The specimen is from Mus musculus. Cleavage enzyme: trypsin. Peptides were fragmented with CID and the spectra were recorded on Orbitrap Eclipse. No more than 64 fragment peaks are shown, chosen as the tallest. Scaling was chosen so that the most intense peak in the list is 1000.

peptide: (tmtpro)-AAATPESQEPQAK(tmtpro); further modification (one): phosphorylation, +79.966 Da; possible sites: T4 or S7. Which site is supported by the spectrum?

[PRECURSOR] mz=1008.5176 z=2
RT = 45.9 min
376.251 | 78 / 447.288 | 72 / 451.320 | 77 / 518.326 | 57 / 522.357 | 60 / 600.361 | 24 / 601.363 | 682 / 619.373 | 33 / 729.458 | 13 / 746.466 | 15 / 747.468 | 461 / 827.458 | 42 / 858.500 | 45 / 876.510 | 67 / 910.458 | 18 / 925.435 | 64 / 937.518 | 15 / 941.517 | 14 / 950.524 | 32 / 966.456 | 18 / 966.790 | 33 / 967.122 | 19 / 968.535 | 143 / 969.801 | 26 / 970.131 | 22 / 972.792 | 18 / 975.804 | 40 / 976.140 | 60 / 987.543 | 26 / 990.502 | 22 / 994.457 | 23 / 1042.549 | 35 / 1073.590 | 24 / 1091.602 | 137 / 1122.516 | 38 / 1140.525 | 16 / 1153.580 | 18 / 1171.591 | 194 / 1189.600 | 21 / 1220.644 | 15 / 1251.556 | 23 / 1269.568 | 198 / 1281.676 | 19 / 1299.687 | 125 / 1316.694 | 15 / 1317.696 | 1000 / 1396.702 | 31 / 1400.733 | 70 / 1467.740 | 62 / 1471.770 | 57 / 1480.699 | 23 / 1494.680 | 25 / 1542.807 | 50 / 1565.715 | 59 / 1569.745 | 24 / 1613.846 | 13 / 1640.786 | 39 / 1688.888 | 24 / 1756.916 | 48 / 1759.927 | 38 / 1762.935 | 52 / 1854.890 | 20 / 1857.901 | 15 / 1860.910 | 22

The modification lies on T4, hence (tmtpro)-AAAT(ph)PESQEPQAK(tmtpro). Evidence: b6 at 925.435, y7 at 1091.602 and y9 at 1317.696. Fits T4. Does not fit S7.

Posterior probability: 99%
Peak assignments: 451.320 y1, 522.357 y2, 747.468 y4, 876.510 y5, 1091.602 y7, 1220.644 y8, 1317.696 y9, 1569.745 y11, 1640.786 y12, 376.251 b1, 447.288 b2, 518.326 b3, 925.435 b6, 1140.525 b8, 1269.568 b9, 1494.680 b11, 1565.715 b12, 729.458 y4-H2O, 858.500 y5-H2O, 987.543 y6-NH3, 1073.590 y7-H2O, 1299.687 y9-H2O, 1400.733 y10-H3PO4, 1480.699 y10-H2O, 1471.770 y11-H3PO4, 1542.807 y12-H3PO4, 601.363 b4-H3PO4, 827.458 b6-H3PO4, 994.457 b7-H2O, 1042.549 b8-H3PO4, 1122.516 b8-H2O, 1171.591 b9-H3PO4, 1251.556 b9-H2O, 1396.702 b11-H3PO4, 1467.740 b12-H3PO4